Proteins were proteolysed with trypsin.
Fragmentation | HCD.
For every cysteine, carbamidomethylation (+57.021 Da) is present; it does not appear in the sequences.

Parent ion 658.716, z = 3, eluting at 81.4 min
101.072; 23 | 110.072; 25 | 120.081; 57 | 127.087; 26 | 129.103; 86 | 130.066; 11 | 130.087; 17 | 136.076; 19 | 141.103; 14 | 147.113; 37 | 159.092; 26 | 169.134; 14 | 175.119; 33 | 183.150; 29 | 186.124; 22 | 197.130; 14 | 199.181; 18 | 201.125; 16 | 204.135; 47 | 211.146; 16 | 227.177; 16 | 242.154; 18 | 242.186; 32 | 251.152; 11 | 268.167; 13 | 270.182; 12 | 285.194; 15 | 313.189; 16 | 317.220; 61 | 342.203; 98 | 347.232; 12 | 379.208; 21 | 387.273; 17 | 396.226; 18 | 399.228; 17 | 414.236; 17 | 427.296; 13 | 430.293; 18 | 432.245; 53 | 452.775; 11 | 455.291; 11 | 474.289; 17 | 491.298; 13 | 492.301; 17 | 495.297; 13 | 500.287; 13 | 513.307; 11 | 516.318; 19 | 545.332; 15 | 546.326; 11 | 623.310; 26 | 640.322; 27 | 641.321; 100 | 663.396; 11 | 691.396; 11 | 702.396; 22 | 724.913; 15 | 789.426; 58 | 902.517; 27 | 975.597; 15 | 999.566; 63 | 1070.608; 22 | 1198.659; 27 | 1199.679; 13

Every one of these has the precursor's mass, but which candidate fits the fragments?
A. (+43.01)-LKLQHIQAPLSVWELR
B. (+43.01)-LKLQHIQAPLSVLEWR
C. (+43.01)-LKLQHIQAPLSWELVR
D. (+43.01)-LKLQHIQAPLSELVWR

C, which is (+43.01)-LKLQHIQAPLSWELVR. Matched b and y ion counts: 12 for A, 12 for B, 14 for C and 12 for D.

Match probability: 0.99
Matched peaks: int. ELV 342.203, a1+ 129.103, y8+ 999.566, y6+ 789.426, y1+ 175.119, y7+ 902.517, y10+ 1198.659, immonium W 159.092, immonium H 110.072, immonium Q 101.072, y9+ 1070.608, y5+ 702.396, int. LQH 379.208, y4+ 516.318, y3+ 387.273, int. IQA 313.189, y12++ 724.913, b2+ 285.194, y8++ 500.287, b2-NH3+ 268.167, b5+ 663.396, b7++ 452.775